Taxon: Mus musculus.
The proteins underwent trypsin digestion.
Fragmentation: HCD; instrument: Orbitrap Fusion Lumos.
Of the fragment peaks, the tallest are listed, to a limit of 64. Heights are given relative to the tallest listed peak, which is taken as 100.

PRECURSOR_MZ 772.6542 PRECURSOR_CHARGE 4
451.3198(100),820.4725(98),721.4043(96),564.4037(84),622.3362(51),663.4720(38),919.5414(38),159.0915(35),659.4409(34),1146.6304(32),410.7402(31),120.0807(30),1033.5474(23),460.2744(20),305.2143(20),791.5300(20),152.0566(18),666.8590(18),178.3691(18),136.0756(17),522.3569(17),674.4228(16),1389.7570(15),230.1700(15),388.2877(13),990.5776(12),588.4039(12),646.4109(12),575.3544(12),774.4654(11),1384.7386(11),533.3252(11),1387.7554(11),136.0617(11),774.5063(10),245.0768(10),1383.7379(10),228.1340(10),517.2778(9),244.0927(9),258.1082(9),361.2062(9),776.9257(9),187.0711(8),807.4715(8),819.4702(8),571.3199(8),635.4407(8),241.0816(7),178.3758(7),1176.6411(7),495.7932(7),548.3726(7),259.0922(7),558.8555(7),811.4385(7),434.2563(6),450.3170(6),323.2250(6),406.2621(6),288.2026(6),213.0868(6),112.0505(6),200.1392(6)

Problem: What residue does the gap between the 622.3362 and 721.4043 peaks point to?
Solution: For a gap of 99.0681, the match is valine (V), with residue mass 99.0684.

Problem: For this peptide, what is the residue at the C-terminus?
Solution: K = lysine.

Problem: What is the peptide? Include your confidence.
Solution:
- [+304.2071]-TTDVVVAGEFDQGSDEENVQVLK[+304.2071] | 99%

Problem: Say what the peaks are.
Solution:
- 120.0807: imm F
- 187.0711: GE internal
- 200.1392: VQ-CO internal
- 228.1340: VQ internal
- 241.0816: EE-H2O internal
- 244.0927: DQ internal
- 245.0768: DE internal
- 258.1082: AGE internal
- 259.0922: EE internal
- 305.2143: tag ion
- 406.2621: b1
- 451.3198: y1
- 564.4037: y2
- 622.3362: b3
- 663.4720: y3
- 721.4043: b4
- 774.5063: y4-NH3
- 791.5300: y4
- 820.4725: b5
- 919.5414: b6
- 990.5776: b7
- 1176.6411: b9